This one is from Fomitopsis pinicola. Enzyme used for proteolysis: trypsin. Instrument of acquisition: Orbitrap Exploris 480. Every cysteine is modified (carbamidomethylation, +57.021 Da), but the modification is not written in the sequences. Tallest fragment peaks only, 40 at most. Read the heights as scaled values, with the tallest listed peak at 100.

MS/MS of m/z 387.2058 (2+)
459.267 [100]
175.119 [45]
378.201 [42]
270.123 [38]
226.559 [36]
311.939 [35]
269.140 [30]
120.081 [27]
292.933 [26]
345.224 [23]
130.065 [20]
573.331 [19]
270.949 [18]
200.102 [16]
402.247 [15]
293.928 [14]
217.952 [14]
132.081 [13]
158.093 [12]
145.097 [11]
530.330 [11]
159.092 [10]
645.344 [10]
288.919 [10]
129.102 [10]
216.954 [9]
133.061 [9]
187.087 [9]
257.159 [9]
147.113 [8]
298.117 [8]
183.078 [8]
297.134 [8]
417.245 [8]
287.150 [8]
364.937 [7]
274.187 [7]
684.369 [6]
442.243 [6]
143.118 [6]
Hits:
1) QWGGGIR: 99%
Mods: none | Molecular formula: C34H52N12O9 | Monoisotopic mass: 772.3980 Da | Precursor mass error: -1.3 ppm | Bonds covered: 5 of 6 | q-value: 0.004
Peaks accounted for: 175.119 (y1) | 345.224 (y3) | 402.247 (y4) | 459.267 (y5) | 645.344 (y6) | 158.093 (y1-NH3) | 442.243 (y5-NH3) | 297.134 (b2-H2O) | 298.117 (b2-NH3) | 287.150 (a2) | 378.201 (prec-H2O++) | 159.092 (imm(W))